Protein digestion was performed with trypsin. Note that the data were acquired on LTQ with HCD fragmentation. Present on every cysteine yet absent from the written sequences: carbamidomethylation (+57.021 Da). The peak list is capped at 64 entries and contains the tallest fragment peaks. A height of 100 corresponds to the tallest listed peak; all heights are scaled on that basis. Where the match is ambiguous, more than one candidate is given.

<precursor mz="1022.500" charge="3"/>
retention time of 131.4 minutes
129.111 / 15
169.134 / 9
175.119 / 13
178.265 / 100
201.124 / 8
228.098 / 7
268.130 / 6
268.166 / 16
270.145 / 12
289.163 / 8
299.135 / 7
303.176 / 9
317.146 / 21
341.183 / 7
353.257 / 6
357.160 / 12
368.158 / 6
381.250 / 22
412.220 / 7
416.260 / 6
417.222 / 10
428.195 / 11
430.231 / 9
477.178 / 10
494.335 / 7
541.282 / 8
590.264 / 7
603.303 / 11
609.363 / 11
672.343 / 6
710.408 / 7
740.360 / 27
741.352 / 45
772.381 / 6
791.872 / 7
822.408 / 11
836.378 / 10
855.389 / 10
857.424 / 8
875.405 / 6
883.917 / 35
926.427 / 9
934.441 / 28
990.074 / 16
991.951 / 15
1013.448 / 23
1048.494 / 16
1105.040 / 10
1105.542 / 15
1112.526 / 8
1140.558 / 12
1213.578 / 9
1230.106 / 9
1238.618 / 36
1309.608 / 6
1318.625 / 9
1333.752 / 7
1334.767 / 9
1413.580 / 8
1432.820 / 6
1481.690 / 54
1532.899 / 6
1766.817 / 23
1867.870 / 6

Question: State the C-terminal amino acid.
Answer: Arginine, i.e. R.

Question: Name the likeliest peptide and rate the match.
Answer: ISSAACPVALIDTPSTPGNTVSADHWQGGR (near certain, 99%)

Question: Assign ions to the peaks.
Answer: {"y1": 175.119, "y3": 289.163, "y4": 417.222, "y5": 603.303, "y6": 740.360, "y7": 855.389, "y7²⁺": 428.195, "y8": 926.427, "y9": 1013.448, "y10": 1112.526, "y11": 1213.578, "y14": 1481.690, "y14²⁺": 741.352, "y15²⁺": 791.872, "y17": 1766.817, "y17²⁺": 883.917, "y18": 1867.870, "y18²⁺": 934.441, "y19²⁺": 991.951, "y20²⁺": 1048.494, "y21²⁺": 1105.040, "y22²⁺": 1140.558, "y24²⁺": 1238.618, "y25²⁺": 1318.625, "b2": 201.124, "b5": 430.231, "b6": 590.264, "b9": 857.424, "y12-H2O": 1309.608, "y17-NH3²⁺": 875.405, "y24-NH3²⁺": 1230.106, "b3-H2O": 270.145, "b4-H2O": 341.183, "b5-H2O": 412.220, "int. PVA": 268.166, "int. SSAA": 317.146, "int. CPV": 357.160, "int. PVAL": 381.250, "int. PVALI": 494.335, "int. PVALID": 609.363, "y21²⁺ isotope": 1105.542}

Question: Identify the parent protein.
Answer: Probable transcriptional regulator protein, LacI family (RHE_CH03414, Q2K4R5), residues 135 to 164.

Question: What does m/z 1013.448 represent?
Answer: m/z 1013.448 is identified as y9, representing the last 9 residues (SADHWQGGR), charge 1+.